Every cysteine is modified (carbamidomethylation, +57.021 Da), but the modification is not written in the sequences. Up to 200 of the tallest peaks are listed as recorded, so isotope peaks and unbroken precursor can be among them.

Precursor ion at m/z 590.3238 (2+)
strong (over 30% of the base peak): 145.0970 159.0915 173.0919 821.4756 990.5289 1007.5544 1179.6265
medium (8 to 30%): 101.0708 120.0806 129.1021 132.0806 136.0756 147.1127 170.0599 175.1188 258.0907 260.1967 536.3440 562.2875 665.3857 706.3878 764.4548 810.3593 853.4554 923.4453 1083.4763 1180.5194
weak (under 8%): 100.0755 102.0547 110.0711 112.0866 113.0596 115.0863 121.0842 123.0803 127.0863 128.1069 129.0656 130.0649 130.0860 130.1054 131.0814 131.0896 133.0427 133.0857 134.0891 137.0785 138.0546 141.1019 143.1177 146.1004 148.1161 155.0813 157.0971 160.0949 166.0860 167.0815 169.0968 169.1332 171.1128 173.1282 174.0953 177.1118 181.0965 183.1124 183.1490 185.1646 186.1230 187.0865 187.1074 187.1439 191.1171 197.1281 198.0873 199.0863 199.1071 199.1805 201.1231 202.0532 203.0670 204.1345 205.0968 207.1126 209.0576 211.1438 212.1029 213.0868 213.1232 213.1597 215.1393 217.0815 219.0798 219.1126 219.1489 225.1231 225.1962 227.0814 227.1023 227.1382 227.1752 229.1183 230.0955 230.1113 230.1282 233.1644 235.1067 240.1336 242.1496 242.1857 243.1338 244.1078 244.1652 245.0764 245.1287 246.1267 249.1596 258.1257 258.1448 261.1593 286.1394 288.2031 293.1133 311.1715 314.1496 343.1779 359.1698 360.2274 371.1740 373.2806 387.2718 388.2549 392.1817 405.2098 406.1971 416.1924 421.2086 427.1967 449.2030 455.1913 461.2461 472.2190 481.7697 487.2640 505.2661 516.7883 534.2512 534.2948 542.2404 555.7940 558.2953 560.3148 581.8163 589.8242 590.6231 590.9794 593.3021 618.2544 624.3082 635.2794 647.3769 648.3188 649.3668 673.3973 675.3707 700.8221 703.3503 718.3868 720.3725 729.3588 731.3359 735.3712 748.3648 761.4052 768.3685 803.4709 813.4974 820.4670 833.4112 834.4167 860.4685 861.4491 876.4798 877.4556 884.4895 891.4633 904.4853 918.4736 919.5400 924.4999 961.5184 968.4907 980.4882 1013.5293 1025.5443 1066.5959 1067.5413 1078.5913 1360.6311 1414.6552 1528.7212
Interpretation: TAWGVEYLLK
Assignment confidence: very strong, 99%
Calculated mass: 1178.6336 Da; Mass error: -0.4 ppm; Share of listed intensity explained: 58%; Bonds covered: 9 of 9; Residues whose order the peaks leave open: none
Explained peaks: 102.0547: immonium E; 129.1021: y(1)-H2O; 130.0860: y(1)-NH3; 130.1054: y(1)-H2O M+1; 131.0896: y(1)-NH3 M+1; 136.0756: immonium Y; 137.0785: immonium Y M+1; 145.0970: a(2); 146.1004: a(2) M+1; 147.1127: y(1); 148.1161: y(1) M+1; 155.0813: b(2)-H2O; 157.0971: GV internal; 159.0915: immonium W; 160.0949: immonium W M+1; 173.0919: b(2); 174.0953: b(2) M+1; 199.1805: LL-CO internal; 201.1231: VE-CO internal; 227.1752: LL internal; 229.1183: VE internal; 230.1282: AW-CO internal; 242.1857: y(2)-H2O; 244.1078: WG internal; 258.1257: AW internal; 260.1967: y(2); 286.1394: GVE internal; 293.1133: EY internal; 343.1779: WGV internal; 359.1698: b(3); 373.2806: y(3); 392.1817: VEY internal; 406.1971: EYL internal; 416.1924: b(4); 449.2030: GVEY internal; 472.2190: WGVE internal; 505.2661: VEYL internal; 536.3440: y(4); 647.3769: y(5)-H2O; 665.3857: y(5); 764.4548: y(6); 803.4709: y(7)-H2O; 821.4756: y(7); 990.5289: y(8)-NH3; 1007.5544: y(8); 1078.5913: y(9)

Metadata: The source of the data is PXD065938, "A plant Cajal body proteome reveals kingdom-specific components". Source organism: Nicotiana benthamiana. Experimental condition: material: leaf nuclear fractions and isolated Cajal bodies; extract: fluorescence-activated sorted nuclei and particles, crosslink reversed; method: label-free, Orbitrap Exploris 480, top20 HCD; pooled peak list. Enzyme used for proteolysis: trypsin. Note that fragments of known charge are reported as if singly charged.